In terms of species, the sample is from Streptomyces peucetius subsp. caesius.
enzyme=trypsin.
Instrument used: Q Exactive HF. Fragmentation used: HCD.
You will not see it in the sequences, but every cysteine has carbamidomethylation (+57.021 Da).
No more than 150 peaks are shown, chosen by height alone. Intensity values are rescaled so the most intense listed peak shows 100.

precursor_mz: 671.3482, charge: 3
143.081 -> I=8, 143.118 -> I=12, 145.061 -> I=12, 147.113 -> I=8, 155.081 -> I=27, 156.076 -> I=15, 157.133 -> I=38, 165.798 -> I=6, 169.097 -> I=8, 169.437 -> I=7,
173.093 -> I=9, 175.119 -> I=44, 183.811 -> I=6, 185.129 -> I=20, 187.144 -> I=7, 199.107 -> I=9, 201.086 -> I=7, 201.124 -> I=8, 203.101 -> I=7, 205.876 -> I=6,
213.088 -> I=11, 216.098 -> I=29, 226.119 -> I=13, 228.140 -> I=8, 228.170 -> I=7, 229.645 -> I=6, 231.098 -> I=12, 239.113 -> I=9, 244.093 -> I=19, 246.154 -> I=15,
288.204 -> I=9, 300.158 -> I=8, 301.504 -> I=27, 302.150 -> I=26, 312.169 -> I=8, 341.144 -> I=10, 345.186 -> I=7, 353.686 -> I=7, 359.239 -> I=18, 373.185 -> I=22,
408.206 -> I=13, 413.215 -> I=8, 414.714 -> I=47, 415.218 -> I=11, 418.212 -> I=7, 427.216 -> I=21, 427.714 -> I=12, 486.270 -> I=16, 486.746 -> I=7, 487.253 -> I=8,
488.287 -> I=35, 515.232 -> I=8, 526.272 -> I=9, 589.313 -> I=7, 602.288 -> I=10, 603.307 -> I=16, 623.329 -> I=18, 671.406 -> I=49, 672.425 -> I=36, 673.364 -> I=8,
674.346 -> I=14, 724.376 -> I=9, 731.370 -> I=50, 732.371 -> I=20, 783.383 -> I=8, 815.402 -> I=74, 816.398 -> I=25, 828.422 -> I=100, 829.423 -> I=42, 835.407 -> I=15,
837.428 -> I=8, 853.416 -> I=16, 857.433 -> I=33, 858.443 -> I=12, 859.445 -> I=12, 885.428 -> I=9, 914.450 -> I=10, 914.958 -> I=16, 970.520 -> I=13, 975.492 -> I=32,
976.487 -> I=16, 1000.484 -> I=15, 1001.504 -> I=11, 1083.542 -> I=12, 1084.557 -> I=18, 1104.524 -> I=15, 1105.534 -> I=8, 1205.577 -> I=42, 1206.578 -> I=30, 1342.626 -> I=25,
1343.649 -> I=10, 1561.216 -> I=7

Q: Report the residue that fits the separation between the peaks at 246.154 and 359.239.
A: Measured gap 113.085 versus residue mass 113.084: a match to leucine or isoleucine (L/I).

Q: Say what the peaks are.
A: 155.081 [PG internal]; 157.133 [a2]; 169.097 [AP internal]; 175.119 [y1]; 185.129 [b2]; 203.101 [TE-CO internal]; 213.088 [TE-H2O internal]; 226.119 [APG internal]; 231.098 [TE internal]; 239.113 [HT internal]; 244.093 [GAD internal]; 246.154 [y2]; 302.150 [PGF internal]; 341.144 [PGAD internal]; 359.239 [y3]; 373.185 [APGF internal]; 414.714 [y8²⁺]; 415.218 [y8²⁺ isotope]; 486.270 [b5]; 488.287 [y4]; 603.307 [y5]; 623.329 [PGFALH internal]; 674.346 [y6]; 731.370 [y7]; 732.371 [y7 isotope]; 828.422 [y8]; 829.423 [y8 isotope]; 837.428 [y15²⁺]; 914.450 [y17²⁺]; 914.958 [y17²⁺ isotope]; 975.492 [y9]; 976.487 [y9 isotope]; 1104.524 [y10]; 1105.534 [y10 isotope]; 1205.577 [y11]; 1206.578 [y11 isotope]; 1342.626 [y12]

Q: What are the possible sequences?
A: {"IAPGFALHTEFPGADELAR": "almost certain"}

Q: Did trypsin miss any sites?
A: None were missed.

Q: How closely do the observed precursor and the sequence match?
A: Theoretical m/z = 671.3461, thus error = +3.2 ppm.

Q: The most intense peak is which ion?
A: Ion: y8. m/z: 828.422. Corresponds to the last 8 residues (PGADELAR), charge 1+.

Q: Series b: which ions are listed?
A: b2 and b5.